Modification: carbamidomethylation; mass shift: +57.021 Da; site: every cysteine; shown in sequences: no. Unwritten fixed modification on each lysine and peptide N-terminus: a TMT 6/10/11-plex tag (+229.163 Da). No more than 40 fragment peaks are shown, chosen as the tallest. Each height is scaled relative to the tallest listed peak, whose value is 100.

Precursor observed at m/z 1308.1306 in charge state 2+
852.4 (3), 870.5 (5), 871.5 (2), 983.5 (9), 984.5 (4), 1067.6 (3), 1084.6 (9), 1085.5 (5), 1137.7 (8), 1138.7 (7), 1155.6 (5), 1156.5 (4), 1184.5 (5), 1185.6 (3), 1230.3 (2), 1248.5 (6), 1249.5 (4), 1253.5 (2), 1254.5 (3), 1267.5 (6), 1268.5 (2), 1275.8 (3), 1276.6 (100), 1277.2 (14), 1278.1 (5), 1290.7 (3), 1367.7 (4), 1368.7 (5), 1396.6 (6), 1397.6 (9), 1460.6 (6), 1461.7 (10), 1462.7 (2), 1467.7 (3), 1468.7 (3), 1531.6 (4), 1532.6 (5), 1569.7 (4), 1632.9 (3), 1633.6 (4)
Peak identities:
ion	m/z
b6	983.5
b7	1084.6
b8-H2O	1137.7
y12	1460.6
y10	1248.5
b8	1155.6
b5	870.5
y9	1085.5
b6 iso1	984.5
b8 iso1	1156.5
y10 iso1	1249.5
b10	1367.7
y13	1531.6
b7-NH3	1067.6
b5-H2O	852.4
b5 iso1	871.5
Leading candidate: NYLSYLTAPDYSAFETDIM[Oxidation]R (0.90)
Calculated mass: 2614.2464 Da | Mass error: +0.1 ppm | Matched intensity: 28% | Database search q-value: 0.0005 | Organism: Homo sapiens | Neutral mass: 2614.247 Da | Order not shown by the fragments: N1-Y5, P9-D10, S12-R20

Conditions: Derived from Homo sapiens. Sample details: fraction: 17. Enzyme used for proteolysis: trypsin. Fragmentation by CID; spectra measured on Orbitrap Fusion Lumos. Fragment m/z values are accurate only to about 0.5.